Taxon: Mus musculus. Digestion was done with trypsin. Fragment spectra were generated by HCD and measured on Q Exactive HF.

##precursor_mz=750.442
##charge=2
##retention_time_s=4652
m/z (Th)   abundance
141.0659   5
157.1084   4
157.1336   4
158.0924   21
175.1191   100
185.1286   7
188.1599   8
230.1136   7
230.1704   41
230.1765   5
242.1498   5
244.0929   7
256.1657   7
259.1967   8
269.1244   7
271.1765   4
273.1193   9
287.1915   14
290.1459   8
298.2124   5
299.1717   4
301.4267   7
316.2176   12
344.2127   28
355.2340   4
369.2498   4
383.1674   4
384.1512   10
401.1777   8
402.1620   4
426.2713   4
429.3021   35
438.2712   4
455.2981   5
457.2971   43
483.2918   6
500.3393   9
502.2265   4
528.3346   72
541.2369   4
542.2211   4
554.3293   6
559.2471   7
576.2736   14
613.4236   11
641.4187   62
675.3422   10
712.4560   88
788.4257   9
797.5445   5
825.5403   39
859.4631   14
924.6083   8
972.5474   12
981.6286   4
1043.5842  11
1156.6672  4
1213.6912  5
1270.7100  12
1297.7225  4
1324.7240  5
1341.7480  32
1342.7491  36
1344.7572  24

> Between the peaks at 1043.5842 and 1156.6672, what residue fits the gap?
The gap equals 113.0830 and corresponds to leucine or isoleucine (L/I), which has a residue mass of 113.0841.

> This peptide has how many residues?
The peptide is 13 residues long.

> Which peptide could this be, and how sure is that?
* [TMT6plex]-GGLALALVGTQDR | 0.99

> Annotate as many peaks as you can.
175.12 -> y1 | 290.15 -> y2 | 576.27 -> y5 | 675.34 -> y6 | 788.43 -> y7 | 859.46 -> y8 | 972.55 -> y9 | 1043.58 -> y10 | 1156.67 -> y11 | 1213.69 -> y12 | 287.19 -> b1 | 344.21 -> b2 | 457.30 -> b3 | 528.33 -> b4 | 641.42 -> b5 | 712.46 -> b6 | 825.54 -> b7 | 924.61 -> b8 | 981.63 -> b9 | 157.11 -> y1-18 | 158.09 -> y1-17 | 273.12 -> y2-17 | 401.18 -> y3-17 | 502.23 -> y4-17 | 559.25 -> y5-17 | 259.20 -> a1 | 316.22 -> a2 | 429.30 -> a3 | 500.34 -> a4 | 613.42 -> a5 | 797.54 -> a7 | 157.13 -> int LA-28 | 185.13 -> int LA | 230.11 -> int TQ | 242.15 -> int GLA | 244.09 -> int QD | 256.17 -> int ALA | 298.21 -> int LAL | 355.23 -> int GLAL | 369.25 -> int LALA | 402.16 -> int GTQD | 230.17 -> intact tag

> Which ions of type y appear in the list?
y1, y2, y5, y6, y7, y8, y9, y10, y11 and y12.

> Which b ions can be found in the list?
b1, b2, b3, b4, b5, b6, b7, b8 and b9.

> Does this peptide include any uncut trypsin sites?
Missed cleavages: none.